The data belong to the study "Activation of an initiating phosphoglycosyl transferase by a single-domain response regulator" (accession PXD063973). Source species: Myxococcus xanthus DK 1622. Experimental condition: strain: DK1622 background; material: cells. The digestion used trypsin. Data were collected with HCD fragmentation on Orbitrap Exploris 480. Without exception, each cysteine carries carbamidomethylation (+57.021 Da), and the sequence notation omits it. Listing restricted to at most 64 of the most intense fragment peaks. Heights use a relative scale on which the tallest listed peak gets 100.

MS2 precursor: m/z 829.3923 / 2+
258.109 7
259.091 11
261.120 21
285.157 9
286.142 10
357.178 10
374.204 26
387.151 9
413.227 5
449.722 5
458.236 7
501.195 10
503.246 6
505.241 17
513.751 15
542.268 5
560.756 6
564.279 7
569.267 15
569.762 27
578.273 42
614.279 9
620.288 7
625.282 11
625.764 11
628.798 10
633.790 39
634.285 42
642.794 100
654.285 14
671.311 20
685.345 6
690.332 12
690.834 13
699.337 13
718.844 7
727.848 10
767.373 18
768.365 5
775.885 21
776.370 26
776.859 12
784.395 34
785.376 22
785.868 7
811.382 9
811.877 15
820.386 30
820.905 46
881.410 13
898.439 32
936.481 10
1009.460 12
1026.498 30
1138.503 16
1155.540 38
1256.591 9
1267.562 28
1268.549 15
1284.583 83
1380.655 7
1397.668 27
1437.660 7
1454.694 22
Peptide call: QQREELNQEEIGNA
Confidence in the match: almost certain, 99%
Competing matches: n/a
Calculated mass: 1656.7703 Da
Error: -0.2 ppm
Explained intensity: 75%
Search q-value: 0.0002
Protein: FliJ family protein (MXAN_2443, Q1D9L0)
Residues: 141-154
Organism: Myxococcus xanthus
Precursor neutral mass: 1656.770 Da
Termini: one end was not made by the enzyme
Peak identities:
ion	m/z
internal QE	258.109
internal EE	259.091
y3	261.120
internal IGN	285.157
y4-NH3	357.178
y4	374.204
internal QEE	387.151
b3	413.227
b7++	449.722
internal NQEE	501.195
y5	503.246
b8-NH3++	505.241
b8++	513.751
b4	542.268
b9-H2O++	569.267
b9-NH3++	569.762
b9++	578.273
y6-H2O	614.279
b10-H2O++	633.790
b10-NH3++	634.285
b10++	642.794
b5-NH3	654.285
b5	671.311
b11-H2O++	690.332
b11-H2O++ isotope	690.834
b11++	699.337
b12-H2O++	718.844
b12++	727.848
b6-NH3	767.373
b6	784.395
parent-H2O++	820.386
b7-NH3	881.410
b7	898.439
b8	1026.498
b9	1155.540
a10	1256.591
b10-NH3	1267.562
b10	1284.583
b11	1397.668
b12-NH3	1437.660
b12	1454.694